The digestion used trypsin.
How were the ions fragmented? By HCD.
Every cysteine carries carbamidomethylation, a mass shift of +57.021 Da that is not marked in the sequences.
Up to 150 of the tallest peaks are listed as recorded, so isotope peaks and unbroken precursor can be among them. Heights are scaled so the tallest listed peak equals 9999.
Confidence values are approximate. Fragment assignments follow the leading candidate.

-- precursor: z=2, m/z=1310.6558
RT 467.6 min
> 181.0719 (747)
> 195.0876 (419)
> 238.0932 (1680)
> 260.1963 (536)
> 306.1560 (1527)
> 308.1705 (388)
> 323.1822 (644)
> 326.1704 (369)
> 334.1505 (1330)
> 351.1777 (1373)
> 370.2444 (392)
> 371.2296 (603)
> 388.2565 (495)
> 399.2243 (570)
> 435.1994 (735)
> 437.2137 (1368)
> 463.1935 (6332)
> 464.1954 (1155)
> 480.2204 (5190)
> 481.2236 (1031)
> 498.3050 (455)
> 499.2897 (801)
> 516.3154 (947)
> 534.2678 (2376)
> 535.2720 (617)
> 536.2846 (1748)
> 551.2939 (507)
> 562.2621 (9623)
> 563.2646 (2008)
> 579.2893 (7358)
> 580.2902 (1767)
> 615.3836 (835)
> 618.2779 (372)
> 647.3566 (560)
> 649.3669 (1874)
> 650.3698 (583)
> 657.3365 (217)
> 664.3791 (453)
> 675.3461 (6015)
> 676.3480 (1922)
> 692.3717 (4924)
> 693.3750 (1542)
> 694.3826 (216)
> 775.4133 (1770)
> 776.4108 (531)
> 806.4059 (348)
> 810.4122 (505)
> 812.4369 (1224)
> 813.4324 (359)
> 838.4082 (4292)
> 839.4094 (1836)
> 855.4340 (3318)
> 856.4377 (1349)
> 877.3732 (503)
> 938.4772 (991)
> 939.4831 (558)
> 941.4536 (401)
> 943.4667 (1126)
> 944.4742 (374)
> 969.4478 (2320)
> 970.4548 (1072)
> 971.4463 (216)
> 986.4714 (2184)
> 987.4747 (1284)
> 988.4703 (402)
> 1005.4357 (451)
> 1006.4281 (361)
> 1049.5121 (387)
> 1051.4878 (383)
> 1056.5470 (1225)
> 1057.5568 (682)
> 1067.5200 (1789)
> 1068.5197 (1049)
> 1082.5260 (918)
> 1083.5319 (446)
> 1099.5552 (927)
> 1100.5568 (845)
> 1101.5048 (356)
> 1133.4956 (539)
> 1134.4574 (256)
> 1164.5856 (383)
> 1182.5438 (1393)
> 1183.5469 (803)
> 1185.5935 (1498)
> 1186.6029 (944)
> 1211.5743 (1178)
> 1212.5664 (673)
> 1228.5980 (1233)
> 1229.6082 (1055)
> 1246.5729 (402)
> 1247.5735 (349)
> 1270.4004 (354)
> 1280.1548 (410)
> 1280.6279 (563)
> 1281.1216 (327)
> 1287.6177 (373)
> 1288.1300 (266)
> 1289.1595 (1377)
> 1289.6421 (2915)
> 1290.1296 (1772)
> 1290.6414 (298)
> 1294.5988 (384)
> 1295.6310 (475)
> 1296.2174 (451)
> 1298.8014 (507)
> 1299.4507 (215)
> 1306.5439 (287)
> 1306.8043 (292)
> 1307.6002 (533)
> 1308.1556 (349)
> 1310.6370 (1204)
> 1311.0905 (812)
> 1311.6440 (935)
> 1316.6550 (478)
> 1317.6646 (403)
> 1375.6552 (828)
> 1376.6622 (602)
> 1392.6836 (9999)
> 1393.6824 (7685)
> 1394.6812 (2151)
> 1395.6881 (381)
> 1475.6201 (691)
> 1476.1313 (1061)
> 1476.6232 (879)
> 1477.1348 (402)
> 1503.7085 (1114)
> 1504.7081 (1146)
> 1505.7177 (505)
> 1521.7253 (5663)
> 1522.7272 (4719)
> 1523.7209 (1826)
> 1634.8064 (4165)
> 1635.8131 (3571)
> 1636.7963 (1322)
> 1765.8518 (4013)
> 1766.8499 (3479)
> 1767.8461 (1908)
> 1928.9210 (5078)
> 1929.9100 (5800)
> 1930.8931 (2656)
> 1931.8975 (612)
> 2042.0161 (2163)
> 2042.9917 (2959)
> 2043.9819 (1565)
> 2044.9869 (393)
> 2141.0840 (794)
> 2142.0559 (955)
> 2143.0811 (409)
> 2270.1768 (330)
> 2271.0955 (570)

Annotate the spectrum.
260.1963	y2 +LK
388.2565	y3 +Q
516.3154	y4 +Q
615.3836	y5 +V
775.4133	y6 +C
938.4772	y7 +Y
1067.5200	y8 +E
1182.5438	y9 +D
1295.6310	y10 +I
1392.6836	y11 +P
1521.7253	y12 +E
1634.8064	y13 +I
1765.8518	y14 +M
1928.9210	y15 +Y
2042.0161	y16 +I
2141.0840	y17 +V
181.0719	b1 +(+43.01)-H
238.0932	b2 +G
351.1777	b3 +L
480.2204	b4 +E
579.2893	b5 +V
692.3717	b6 +I
855.4340	b7 +Y
986.4714	b8 +M
1099.5552	b9 +I
1228.5980	b10 +E
370.2444	y3-H2O
371.2296	y3-NH3
498.3050	y4-H2O
499.2897	y4-NH3
1049.5121	y8-H2O
1375.6552	y11-NH3
1503.7085	y12-H2O
1504.7081	y12-NH3
323.1822	a3
551.2939	a5
664.3791	a6
1310.6370	prec++
326.1704	internal PID
399.2243	internal GLEV
618.2779	internal PIDEY
481.2236	b4 iso1
580.2902	b5 iso1
693.3750	b6 iso1
694.3826	b6 iso2
776.4108	y6 iso1
856.4377	b7 iso1
939.4831	y7 iso1
987.4747	b8 iso1
988.4703	b8 iso2
1068.5197	y8 iso1
1100.5568	b9 iso1
1183.5469	y9 iso1
1229.6082	b10 iso1
1376.6622	y11-NH3 iso1
1393.6824	y11 iso1
1394.6812	y11 iso2
1395.6881	y11 iso3
1505.7177	y12-NH3 iso1
1522.7272	y12 iso1
1523.7209	y12 iso2
1635.8131	y13 iso1
1766.8499	y14 iso1
1767.8461	y14 iso2
1929.9100	y15 iso1

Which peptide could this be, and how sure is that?
(+43.01)-HGLEVIYMIEPIDEYCVQQLK
Conf.: 0.99

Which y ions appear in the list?
y2, y3, y4, y5, y6, y7, y8, y9, y10, y11, y12, y13, y14, y15, y16 and y17.